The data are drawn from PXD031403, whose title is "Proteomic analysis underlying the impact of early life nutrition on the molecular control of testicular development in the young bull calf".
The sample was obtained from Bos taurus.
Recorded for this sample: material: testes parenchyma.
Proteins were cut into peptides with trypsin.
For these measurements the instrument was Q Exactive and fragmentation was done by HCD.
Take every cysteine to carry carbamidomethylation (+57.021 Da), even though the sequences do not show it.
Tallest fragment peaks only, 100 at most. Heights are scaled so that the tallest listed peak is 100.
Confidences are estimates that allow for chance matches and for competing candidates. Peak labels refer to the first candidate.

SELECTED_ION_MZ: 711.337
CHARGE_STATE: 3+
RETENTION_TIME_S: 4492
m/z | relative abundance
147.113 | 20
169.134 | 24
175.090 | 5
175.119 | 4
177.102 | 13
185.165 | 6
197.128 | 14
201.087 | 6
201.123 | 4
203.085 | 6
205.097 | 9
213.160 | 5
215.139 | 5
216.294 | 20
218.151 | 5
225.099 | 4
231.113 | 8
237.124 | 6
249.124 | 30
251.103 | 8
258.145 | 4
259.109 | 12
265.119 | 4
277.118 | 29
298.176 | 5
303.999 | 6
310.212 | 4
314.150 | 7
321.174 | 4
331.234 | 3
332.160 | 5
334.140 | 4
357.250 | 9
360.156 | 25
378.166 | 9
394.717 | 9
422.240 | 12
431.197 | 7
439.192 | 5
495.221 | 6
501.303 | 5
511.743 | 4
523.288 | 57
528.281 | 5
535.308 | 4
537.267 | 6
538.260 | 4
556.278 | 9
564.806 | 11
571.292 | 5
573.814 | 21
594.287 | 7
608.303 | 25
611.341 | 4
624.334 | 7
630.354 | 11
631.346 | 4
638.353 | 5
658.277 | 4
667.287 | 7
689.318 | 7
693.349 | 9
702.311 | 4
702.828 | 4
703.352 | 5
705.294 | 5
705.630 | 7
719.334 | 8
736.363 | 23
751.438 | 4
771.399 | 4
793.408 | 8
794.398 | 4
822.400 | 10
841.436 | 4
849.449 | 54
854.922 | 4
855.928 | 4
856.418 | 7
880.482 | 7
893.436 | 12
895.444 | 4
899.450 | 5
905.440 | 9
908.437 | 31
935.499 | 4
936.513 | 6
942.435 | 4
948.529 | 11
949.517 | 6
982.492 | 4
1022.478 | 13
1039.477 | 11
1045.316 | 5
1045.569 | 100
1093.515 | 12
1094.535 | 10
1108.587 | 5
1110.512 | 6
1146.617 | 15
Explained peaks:
y1	147.113
y3	357.250
y5	501.303
y7	793.408
y8	908.437
y9	1039.477
y10	1110.512
b4	495.221
b5	594.287
b7	822.400
b8	893.436
b9	1022.478
b9^2	511.743
b10	1093.515
b10-H2O^2	538.260
Peptide call: DELHVVEAEAMN(+0.98)YEGSPIK (confidence 98%)
Molecular formula: C92H142N22O34S; Matched intensity: 15%; Measured neutral mass: 2130.989 Da; Order taken from the database: D1-H4, V6-E7, Y13-E14, G15-S16, P17-I18